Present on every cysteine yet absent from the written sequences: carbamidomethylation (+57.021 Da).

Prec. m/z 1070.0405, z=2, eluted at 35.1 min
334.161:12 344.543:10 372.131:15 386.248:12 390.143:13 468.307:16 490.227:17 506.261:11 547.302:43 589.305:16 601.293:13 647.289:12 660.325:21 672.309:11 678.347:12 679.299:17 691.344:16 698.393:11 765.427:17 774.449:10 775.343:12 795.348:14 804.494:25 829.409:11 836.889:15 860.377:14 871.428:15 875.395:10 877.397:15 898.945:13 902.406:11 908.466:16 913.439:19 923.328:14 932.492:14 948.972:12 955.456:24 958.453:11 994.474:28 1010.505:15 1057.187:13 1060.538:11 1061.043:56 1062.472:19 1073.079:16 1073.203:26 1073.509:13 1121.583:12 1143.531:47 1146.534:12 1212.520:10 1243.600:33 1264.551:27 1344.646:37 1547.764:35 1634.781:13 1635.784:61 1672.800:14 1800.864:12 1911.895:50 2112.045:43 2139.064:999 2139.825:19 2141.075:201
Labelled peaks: 490.227 -> y4 | 589.305 -> y5 +V | 660.325 -> y6 +A | 775.343 -> y7 +D | 1264.551 -> y11 | 804.494 -> b8 | 1061.043 -> precursor-H2O 2+ | 2139.064 -> precursor
Plausible peptides:
* ILLQGT[-18.0106]PVAQMTEDAVDAER (prob. 35%)
Neutral mass: 2138.066 Da

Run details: Origin (species): Homo sapiens. The digest was prepared with trypsin. Spectra from maXis.